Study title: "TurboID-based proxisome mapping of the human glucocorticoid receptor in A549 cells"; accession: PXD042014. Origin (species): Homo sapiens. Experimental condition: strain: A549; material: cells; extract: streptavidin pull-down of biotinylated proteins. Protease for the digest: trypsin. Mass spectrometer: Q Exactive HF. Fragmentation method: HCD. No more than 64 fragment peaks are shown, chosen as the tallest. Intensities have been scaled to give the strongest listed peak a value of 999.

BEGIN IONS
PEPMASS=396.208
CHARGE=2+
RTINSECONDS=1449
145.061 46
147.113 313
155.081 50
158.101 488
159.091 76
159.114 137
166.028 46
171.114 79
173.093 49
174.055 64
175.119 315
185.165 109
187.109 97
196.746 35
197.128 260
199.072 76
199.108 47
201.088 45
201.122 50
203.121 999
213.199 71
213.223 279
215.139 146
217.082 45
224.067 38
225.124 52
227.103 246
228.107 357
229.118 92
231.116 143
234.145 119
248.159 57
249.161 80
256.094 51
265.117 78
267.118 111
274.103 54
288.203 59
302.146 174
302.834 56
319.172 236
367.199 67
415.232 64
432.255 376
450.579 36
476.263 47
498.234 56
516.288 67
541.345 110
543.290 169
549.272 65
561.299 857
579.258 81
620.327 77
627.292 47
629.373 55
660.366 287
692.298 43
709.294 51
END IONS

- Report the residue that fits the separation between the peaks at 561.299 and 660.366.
  Between the peaks lies a gap of 99.067, matching valine (V), for which the residue mass is 99.068.

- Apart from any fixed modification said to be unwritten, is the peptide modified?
  No, none.

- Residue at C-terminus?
  Residue: arginine (R).

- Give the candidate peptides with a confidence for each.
  MVEIGSR
Confidence in the match: 99%
Other contenders: none close

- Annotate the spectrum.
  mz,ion
203.121,a2
561.299,y5
432.255,y4
175.119,y1
660.366,y6
319.172,y3
302.146,y3-NH3
543.290,y5-H2O
231.116,b2
229.118,VE internal
171.114,IG internal
415.232,y4-NH3
201.122,VE-CO internal
145.061,GS internal

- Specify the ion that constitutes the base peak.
  Peak at m/z 203.121, assigned a2: the first 2 residues (MV), charge 1+, minus CO.

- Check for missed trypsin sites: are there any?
  None.